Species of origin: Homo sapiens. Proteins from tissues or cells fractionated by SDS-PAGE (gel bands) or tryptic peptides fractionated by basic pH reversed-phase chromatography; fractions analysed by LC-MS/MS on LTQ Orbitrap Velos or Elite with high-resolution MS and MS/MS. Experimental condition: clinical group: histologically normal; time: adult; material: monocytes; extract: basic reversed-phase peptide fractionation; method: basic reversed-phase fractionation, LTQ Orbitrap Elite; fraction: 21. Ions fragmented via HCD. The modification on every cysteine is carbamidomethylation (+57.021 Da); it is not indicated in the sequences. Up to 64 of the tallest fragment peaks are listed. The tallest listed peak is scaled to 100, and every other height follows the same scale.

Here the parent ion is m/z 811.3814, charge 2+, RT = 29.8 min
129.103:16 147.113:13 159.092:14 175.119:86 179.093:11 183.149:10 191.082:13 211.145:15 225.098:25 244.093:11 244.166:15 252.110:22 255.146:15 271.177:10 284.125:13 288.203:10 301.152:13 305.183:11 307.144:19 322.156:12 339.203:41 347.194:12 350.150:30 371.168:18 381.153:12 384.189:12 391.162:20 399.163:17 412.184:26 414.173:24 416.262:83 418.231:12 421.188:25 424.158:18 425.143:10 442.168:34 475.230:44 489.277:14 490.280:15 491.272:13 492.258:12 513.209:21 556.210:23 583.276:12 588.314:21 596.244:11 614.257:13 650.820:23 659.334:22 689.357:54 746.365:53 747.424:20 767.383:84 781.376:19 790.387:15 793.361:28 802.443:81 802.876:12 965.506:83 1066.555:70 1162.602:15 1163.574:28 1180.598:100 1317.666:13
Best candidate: (carb)-SSSHNTYLTGDQLR (99%)
Molecular formula: C66H104N22O26
Error: -0.6 ppm
Intensity explained: 54%
Backbone bonds with an ion: 11 of 13
Protein's organism: Homo sapiens
Measured neutral mass: 1620.748 Da
Order not fixed by the main ion series: G10-D11
Explained peaks:
175.12 → y1
288.20 → y2
416.26 → y3
588.31 → y5
689.36 → y6
802.44 → y7
965.51 → y8
1066.56 → y9
1180.60 → y10
1317.67 → y11
659.33 → y11++
746.37 → y13++
442.17 → b4
556.21 → b5
271.18 → y2-NH3
1163.57 → y10-NH3
650.82 → y11-NH3++
424.16 → b4-H2O
414.17 → a4
802.88 → precursor-NH3++
225.10 → int. SH
244.09 → int. DQ
252.11 → int. HN